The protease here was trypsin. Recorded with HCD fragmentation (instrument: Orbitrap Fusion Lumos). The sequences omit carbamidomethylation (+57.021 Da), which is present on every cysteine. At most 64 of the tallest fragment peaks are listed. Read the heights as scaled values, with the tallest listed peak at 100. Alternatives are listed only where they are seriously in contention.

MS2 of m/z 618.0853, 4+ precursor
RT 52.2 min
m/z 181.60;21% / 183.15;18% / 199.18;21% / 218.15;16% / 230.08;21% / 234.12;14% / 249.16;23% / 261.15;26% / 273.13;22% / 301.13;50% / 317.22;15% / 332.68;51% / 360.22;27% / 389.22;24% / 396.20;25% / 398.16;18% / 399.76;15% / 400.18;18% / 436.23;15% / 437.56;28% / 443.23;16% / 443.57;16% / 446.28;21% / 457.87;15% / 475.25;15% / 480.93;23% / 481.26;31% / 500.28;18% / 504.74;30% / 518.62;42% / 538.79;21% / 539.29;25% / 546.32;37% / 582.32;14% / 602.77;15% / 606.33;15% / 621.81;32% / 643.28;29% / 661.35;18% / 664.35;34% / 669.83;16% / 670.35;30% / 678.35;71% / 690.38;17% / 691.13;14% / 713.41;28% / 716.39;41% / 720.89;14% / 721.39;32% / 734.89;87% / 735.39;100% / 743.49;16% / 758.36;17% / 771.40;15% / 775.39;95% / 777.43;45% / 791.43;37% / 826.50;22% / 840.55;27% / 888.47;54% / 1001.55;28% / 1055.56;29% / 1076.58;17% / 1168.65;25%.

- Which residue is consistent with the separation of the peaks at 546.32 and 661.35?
  The match is aspartate (D): gap 115.03, residue mass 115.03.

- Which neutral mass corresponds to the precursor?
  Multiplying (m/z − 1.00728) by 4 gives a neutral mass of 2468.312 Da.

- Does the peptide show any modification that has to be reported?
  No, there is none to report.

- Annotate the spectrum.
  internal ND at 230.08; y2 at 261.15; a2 at 273.13; b2 at 301.13; y3 at 360.22; b3-H2O at 396.20; y5 at 546.32; b10++ at 621.81; b5 at 643.28; y6 at 661.35; b11-NH3++ at 669.83; b11++ at 678.35; b12++ at 734.89; b12++ iso1 at 735.39; y7-NH3 at 758.36; y7 at 775.39; b13++ at 791.43; y8 at 888.47; y9 at 1001.55; b18++ at 1055.56

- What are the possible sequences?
  HYLNDIKKDDIIIINDSVVNK, near certain, 99%

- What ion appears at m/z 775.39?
  m/z 775.39 is identified as y7, representing the last 7 residues (NDSVVNK), charge 1+.

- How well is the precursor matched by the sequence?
  With a calculated m/z of 618.0891, the error comes to -6.2 ppm.

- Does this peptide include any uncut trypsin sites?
  Total missed: 2 (after K7 and K8).